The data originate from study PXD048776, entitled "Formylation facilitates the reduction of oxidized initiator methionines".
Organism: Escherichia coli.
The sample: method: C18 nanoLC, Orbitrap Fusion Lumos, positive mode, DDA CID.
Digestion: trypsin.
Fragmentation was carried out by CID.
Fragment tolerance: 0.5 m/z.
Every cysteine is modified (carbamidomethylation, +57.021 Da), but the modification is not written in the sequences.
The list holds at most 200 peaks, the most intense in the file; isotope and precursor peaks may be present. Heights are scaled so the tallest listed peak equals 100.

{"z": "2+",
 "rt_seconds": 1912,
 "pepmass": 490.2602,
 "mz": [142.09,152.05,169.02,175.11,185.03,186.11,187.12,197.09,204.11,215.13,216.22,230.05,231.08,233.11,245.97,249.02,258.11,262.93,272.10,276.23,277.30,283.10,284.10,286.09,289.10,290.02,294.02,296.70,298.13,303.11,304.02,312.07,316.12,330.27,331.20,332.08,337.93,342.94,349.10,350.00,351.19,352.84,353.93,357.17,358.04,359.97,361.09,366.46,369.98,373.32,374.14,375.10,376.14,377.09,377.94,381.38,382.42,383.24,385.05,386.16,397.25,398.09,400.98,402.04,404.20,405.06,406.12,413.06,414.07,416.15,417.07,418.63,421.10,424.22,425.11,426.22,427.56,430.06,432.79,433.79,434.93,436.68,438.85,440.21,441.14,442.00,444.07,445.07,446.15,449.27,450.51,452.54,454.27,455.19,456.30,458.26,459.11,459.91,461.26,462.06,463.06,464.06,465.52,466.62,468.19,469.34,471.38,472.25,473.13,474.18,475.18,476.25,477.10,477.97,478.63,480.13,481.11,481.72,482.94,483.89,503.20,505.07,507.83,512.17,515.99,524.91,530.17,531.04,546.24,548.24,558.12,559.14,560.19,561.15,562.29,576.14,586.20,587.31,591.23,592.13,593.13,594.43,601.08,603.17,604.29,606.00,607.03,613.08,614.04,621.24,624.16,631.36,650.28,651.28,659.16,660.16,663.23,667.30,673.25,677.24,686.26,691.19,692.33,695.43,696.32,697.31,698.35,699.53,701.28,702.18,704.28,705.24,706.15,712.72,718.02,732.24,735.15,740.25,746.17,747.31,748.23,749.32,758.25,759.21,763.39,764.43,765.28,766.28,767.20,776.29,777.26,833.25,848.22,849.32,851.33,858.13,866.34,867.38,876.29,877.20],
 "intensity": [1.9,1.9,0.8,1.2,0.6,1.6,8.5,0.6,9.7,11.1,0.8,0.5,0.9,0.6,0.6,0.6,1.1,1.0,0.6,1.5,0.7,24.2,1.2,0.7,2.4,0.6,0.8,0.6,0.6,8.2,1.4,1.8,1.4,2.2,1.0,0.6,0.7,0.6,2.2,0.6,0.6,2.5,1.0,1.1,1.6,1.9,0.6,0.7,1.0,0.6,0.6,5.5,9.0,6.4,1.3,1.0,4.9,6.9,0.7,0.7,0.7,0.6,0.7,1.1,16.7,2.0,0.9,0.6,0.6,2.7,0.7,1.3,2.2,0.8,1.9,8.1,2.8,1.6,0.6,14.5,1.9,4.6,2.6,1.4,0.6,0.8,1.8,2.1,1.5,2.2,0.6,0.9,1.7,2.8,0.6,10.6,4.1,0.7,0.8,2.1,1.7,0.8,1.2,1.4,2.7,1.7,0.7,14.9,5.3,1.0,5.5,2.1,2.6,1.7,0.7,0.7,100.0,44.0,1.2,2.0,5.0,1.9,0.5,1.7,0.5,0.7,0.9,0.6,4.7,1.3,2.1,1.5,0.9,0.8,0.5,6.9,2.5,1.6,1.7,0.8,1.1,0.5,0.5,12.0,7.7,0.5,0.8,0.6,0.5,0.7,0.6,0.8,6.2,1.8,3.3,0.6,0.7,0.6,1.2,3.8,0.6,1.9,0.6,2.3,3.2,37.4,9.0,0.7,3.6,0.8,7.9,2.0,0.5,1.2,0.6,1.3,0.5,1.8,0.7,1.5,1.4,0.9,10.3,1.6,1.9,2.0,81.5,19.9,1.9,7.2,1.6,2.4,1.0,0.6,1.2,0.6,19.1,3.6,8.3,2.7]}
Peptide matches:
  LTDM[+15.9949]VTVGK 99%
Modified residues: oxidation on M4 | Calculated monoisotopic mass: 978.5056 Da | Error: +0.3 ppm | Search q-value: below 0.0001 | Protein match: D-alanyl-D-alanine carboxypeptidase DacC (dacC, P08506) | Location: 87-95 | Taxon: Escherichia coli | Observed mass: 978.506 Da | Order not fixed by the main ion series: none
Ions assigned:
204.11	y2
303.11	y3
404.20	y4
503.20	y5
650.28	y6
765.28	y7
866.34	y8
433.79	y8++
215.13	b2
477.10	b4
576.14	b5
677.24	b6
776.29	b7
833.25	b8
558.12	b5-H2O
659.16	b6-H2O
758.25	b7-H2O
187.12	a2 or y2-NH3
481.11	p-H2O++
405.06	y4 isotope
651.28	y6 isotope
660.16	b6-H2O isotope
759.21	b7-H2O isotope
766.28	y7 isotope
777.26	b7 isotope
867.38	y8 isotope